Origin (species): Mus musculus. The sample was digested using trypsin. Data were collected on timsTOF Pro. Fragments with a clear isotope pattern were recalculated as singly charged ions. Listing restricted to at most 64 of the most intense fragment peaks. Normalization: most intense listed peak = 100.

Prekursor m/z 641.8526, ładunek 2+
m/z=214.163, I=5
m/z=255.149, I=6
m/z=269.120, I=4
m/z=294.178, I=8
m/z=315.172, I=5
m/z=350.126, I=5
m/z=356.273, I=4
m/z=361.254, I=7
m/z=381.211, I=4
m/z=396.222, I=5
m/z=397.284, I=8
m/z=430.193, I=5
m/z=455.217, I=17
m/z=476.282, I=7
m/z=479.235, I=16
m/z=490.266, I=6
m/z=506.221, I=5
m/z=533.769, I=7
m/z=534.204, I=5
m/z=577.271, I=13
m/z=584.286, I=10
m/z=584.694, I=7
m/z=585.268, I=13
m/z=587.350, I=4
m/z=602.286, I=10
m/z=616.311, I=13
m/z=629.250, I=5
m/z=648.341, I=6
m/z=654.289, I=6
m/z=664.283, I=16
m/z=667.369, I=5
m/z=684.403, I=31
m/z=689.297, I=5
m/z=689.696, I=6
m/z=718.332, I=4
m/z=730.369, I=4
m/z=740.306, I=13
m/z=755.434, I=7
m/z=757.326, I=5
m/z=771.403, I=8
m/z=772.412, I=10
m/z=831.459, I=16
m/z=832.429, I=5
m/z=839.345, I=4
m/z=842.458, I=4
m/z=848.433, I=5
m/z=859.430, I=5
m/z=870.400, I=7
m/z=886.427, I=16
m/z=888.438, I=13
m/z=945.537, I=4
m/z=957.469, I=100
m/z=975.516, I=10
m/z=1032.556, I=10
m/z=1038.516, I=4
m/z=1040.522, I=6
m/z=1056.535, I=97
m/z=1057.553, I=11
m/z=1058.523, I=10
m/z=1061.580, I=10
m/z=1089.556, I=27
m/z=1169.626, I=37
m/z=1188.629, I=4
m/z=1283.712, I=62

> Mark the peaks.
y2 (294.178) | y3 (381.211) | b4 (397.284) | ADKD internal (430.193) | y8++ (479.235) | DKDF internal (506.221) | b7 (755.434) | y6 (771.403) | y7 (886.427) | y8 (957.469) | y9-H2O (1038.516) | y9 (1056.535) | y10 (1169.626)

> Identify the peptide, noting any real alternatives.
LLVADKDFSFK, probability 99%

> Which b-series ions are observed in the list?
b4 and b7.

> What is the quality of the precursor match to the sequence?
Referenced to the computed m/z of 641.8557, the error is -4.9 ppm.

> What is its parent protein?
Oxidoreductase NAD-binding domain-containing protein 1 (Oxnad1, Q8VE38), residues 82 to 92.